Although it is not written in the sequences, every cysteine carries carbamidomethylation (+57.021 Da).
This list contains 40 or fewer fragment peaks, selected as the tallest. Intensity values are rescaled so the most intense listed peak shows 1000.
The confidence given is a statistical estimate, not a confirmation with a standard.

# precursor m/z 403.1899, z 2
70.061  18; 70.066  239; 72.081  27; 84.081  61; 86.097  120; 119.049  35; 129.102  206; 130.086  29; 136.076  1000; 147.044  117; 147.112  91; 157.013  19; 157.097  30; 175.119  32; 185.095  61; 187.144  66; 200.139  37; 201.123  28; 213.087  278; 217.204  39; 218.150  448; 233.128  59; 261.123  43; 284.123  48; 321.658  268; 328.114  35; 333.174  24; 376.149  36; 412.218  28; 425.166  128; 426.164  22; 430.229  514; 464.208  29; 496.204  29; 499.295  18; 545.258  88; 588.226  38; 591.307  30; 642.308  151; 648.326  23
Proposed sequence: YPDPDAK [99%]
Theoretical neutral mass: 804.3654 Da; Precursor mass error: -0.2 ppm; Intensity explained: 85%; Bond coverage: 6 of 6; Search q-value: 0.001; Protein match: 40S ribosomal protein S4 (CAUS1442_LOCUS13121, A0A7R9ZR30); Protein positions: 149-155; Organism: Craspedostauros australis; Neutral mass: 804.365 Da; Residues whose order the peaks leave open: none
Fragment assignments: y(1) at 147.112; y(2) at 218.150; y(3) at 333.174; y(4) at 430.229; y(5) at 545.258; y(6) at 642.308; y(6)^2 at 321.658; b(2) at 261.123; b(3) at 376.149; b(5) at 588.226; y(1)-H2O at 129.102; y(1)-NH3 at 130.086; y(2)-H2O at 200.139; y(2)-NH3 at 201.123; y(4)-H2O at 412.218; a(2) at 233.128; PD internal at 213.087; PDA internal at 284.123; DPD internal at 328.114; PDPD internal at 425.166; PDPDA internal at 496.204; P immonium at 70.066; K-NH3 immonium at 84.081; Y immonium at 136.076

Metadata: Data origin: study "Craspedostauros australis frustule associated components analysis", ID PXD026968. Species: Craspedostauros australis. Conditions of this sample: material: frustule (cell wall) extract. The protein sample was treated with trypsin for digestion. The experiment used Q Exactive HF as its mass spectrometer.